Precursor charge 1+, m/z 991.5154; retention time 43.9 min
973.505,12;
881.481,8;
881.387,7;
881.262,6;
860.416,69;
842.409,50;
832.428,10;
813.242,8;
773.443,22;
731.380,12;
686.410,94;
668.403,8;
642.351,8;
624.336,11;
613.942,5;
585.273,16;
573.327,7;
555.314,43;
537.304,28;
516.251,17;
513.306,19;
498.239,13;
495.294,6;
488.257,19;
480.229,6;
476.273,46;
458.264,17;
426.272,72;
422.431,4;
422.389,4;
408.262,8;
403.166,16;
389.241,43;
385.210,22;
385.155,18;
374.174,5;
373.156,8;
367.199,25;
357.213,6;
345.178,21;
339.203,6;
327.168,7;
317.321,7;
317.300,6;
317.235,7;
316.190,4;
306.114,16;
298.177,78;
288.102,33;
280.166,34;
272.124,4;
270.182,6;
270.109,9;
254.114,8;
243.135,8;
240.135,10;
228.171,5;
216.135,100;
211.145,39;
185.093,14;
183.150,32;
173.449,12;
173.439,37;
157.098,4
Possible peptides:
- MSSPLSKEL (prob. 99%)
Modifications: none
Chemical formula: C42H74N10O15S
Theoretical neutral mass: 990.5056 Da
Precursor error: +2.6 ppm
Share of listed intensity explained: 61%
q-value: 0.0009
Measured neutral mass: 990.508 Da
Labelled peaks:
686.410	y6
298.177	internal-SPL
426.272	internal-PLSK
860.416	b8
842.409	b8-H2O
476.273	y4
555.314	internal-PLSKE
389.241	y3
280.166	internal-SPL-H2O
385.210	internal-SSPL
773.443	y7
345.178	internal-SKE
488.257	a5
385.155	b4-H2O
516.251	b5
458.264	y4-H2O
585.273	b6-H2O
306.114	b3
403.166	b4
498.239	b5-H2O
973.505	p-H2O
731.380	b7
832.428	a8
243.135	y2-H2O
668.403	y6-H2O
254.114	internal-SSP-H2O
327.168	internal-SKE-H2O
272.124	internal-SSP

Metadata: Source organism: Homo sapiens. Peptides analyzed as is, no protease digest. Mass spectrometer: Orbitrap Fusion.